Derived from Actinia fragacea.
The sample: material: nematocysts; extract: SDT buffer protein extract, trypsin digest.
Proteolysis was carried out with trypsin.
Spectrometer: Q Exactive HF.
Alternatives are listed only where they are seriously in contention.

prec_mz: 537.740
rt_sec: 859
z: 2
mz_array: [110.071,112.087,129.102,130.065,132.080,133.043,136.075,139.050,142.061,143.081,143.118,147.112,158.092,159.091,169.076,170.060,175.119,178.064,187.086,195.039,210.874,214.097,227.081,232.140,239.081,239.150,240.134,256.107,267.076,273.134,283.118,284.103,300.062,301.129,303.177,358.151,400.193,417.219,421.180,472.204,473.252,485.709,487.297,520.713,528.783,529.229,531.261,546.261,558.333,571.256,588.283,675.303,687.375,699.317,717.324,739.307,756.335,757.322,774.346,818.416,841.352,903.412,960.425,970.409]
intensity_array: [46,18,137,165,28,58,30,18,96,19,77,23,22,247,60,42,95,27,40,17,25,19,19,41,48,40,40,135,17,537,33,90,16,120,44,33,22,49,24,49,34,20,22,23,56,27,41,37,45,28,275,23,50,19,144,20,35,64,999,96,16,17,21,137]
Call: NWGEGNNAGR
Confidence: near certain
Other possibilities: none
Mods: none | Molecular formula: C43H63N17O16 | Intensity explained: 62% | Bonds covered: 9 of 9 | From protein: Uncharacterized protein LOC116303204 (LOC116303204, A0A6P8INV8) | Residues: 185-194 | Order not shown by the fragments: none
Identified fragments: [(774.346, "y8"), (273.134, "a2"), (588.283, "y6"), (159.091, "Imm-W"), (717.324, "y7"), (301.129, "b2"), (175.119, "y1"), (284.103, "b2-NH3"), (757.322, "y8-NH3"), (417.219, "y4"), (472.204, "y9-NH3++"), (303.177, "y3"), (232.140, "y2"), (531.261, "y5"), (756.335, "y8-H2O"), (283.118, "b2-H2O"), (358.151, "b3"), (571.256, "y6-NH3"), (529.229, "parent-NH3++"), (400.193, "y4-NH3"), (158.092, "y1-NH3"), (960.425, "y9"), (699.317, "y7-H2O"), (112.087, "Imm-R-NH3")]